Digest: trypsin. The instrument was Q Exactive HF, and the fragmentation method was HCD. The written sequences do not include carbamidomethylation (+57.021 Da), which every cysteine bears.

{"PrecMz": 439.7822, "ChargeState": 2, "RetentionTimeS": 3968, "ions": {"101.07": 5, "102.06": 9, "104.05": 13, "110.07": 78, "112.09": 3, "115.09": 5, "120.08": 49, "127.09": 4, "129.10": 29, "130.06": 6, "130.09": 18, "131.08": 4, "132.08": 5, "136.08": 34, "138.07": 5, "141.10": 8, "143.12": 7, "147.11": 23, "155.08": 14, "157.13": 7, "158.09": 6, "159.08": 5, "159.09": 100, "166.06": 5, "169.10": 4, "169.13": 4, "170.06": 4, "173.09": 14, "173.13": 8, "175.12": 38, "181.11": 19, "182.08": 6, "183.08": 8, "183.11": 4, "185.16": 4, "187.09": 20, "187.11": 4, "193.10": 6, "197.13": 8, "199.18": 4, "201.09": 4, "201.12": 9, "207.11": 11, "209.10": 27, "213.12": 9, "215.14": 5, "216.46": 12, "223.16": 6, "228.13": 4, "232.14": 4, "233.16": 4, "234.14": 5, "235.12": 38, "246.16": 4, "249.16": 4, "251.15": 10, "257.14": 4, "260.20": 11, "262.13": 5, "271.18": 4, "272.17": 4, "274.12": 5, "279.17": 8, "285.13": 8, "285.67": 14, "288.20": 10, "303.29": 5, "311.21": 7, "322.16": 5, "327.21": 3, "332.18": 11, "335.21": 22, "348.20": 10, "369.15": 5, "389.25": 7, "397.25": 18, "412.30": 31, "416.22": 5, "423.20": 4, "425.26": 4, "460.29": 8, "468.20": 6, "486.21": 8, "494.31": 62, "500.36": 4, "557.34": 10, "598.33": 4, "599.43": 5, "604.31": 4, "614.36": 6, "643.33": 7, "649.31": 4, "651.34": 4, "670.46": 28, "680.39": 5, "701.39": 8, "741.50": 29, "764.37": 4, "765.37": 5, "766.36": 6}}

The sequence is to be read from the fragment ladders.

Precursor neutral mass is 877.550 Da (m/z 439.7822, charge state 2+).

y series, C-terminal end first, starting from the mass of water plus a proton (19.018):
y1 175.12: +156.10 = R
y2 288.20: +113.08 = L/I
y4 500.36: +212.16 = a gap (could be L/I + V, in either order)
y5 599.43: +99.07 = V
y6 670.46: +71.03 = A
y7 741.50: +71.04 = A
Intact peptide (MH+) less the final y ion: 137.06 = H

Sequence with mass gaps: HAAV[212.16]LR. Each L may be isoleucine.

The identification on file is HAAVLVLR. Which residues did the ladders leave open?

212.16: LV, 212.152 by calculation
Calculated mass 877.550 Da; observed 877.550 Da.

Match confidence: 99%
Fragment assignments: [(110.07, "imm(H)"), (175.12, "y1"), (741.50, "y7"), (670.46, "y6"), (209.10, "b2"), (181.11, "a2"), (288.20, "y2"), (158.09, "y1-NH3"), (262.13, "b3-H2O"), (599.43, "y5"), (271.18, "y2-NH3"), (500.36, "y4"), (112.09, "imm(R-NH3)")]